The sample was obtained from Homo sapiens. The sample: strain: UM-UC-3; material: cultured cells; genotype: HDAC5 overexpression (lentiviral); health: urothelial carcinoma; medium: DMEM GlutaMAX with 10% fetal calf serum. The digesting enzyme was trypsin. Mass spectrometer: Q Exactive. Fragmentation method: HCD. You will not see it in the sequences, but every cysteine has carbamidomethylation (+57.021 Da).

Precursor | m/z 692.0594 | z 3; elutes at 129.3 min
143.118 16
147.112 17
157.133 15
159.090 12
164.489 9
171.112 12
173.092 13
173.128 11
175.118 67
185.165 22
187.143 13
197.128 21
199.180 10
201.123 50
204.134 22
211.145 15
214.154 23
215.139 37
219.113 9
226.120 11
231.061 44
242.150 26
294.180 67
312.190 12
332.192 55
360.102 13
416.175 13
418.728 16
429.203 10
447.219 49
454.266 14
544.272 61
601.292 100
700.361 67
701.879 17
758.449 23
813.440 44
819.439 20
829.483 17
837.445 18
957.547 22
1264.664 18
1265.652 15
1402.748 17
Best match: QIITFFSPLTILVGPN[+0.9840]GAGK
Assignment confidence: 0.99
Modifications: deamidation on N16; Formula: C98H156N22O27; Backbone bonds with an ion: 10 of 19; Protein match: DNA repair protein RAD50 (RAD50, Q92878); Protein positions: 23-42; Taxon: Homo sapiens; Precursor neutral mass: 2073.156 Da
Fragment assignments:
143.118 16 n/a
147.112 17 y1
157.133 15 n/a
159.090 12 n/a
164.489 9 n/a
171.112 12 n/a
173.092 13 n/a
173.128 11 n/a
175.118 67 n/a
185.165 22 n/a
187.143 13 internal IT-CO
197.128 21 internal IT-H2O
199.180 10 n/a
201.123 50 n/a
204.134 22 y2
211.145 15 internal PL
214.154 23 a2
215.139 37 internal IT
219.113 9 n/a
226.120 11 n/a
231.061 44 n/a
242.150 26 b2
294.180 67 internal PLT-H2O
312.190 12 internal PLT
332.192 55 y4
360.102 13 n/a
416.175 13 n/a
418.728 16 n/a
429.203 10 n/a
447.219 49 y5
454.266 14 n/a
544.272 61 y6
601.292 100 y7
700.361 67 y8
701.879 17 n/a
758.449 23 n/a
813.440 44 y9
819.439 20 b7-H2O
829.483 17 n/a
837.445 18 b7
957.547 22 n/a
1264.664 18 n/a
1265.652 15 n/a
1402.748 17 n/a